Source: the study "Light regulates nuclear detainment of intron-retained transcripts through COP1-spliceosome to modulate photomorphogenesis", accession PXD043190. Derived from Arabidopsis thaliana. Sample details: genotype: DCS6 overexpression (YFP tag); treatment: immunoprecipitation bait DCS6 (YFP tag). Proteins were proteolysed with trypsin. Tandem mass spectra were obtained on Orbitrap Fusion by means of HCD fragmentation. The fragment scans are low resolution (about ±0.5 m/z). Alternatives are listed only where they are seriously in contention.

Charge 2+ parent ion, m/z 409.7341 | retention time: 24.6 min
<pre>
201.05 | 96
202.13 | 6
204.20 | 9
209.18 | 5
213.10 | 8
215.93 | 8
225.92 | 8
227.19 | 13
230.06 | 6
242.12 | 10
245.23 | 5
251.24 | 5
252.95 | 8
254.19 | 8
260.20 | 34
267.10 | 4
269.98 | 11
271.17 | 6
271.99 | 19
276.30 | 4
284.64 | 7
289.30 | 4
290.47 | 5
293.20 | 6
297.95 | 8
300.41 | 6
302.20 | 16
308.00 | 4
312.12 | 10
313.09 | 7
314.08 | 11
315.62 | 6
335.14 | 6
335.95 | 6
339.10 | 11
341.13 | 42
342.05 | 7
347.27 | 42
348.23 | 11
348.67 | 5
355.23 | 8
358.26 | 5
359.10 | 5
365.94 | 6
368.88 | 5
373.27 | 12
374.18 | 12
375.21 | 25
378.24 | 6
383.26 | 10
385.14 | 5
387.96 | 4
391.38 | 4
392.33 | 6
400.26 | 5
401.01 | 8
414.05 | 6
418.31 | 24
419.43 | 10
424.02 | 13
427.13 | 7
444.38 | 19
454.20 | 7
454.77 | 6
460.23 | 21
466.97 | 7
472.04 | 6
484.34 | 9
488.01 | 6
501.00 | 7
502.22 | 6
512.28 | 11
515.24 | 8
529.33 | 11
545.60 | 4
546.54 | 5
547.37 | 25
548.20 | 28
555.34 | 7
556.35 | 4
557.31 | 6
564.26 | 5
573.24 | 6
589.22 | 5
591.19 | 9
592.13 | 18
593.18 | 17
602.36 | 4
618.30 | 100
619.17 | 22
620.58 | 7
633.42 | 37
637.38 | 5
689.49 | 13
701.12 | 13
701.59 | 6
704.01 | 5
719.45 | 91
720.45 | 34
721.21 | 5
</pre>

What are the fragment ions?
{"260.20": "y2", "347.27": "y3", "418.31": "y4", "547.37": "y5", "618.30": "y6", "719.45": "y7", "201.05": "b2", "400.26": "y4-H2O", "529.33": "y5-H2O", "383.26": "b4-H2O", "454.20": "b5-H2O", "373.27": "a4", "401.01": "precursor-H2O^2", "619.17": "y6 iso1", "720.45": "y7 iso1"}

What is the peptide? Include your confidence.
VTAEASIK
Confidence in the match: 0.98

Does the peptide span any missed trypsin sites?
Zero missed sites.

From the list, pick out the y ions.
y2, y3, y4, y5, y6 and y7.

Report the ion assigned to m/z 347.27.
m/z 347.27 is due to y3, that is, the last 3 residues (SIK), charge 1+.

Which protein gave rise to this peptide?
Protein NAP1 (NAP1, Q5S2C4), residues 1221 to 1228; it is shared, with other genes numbering 3.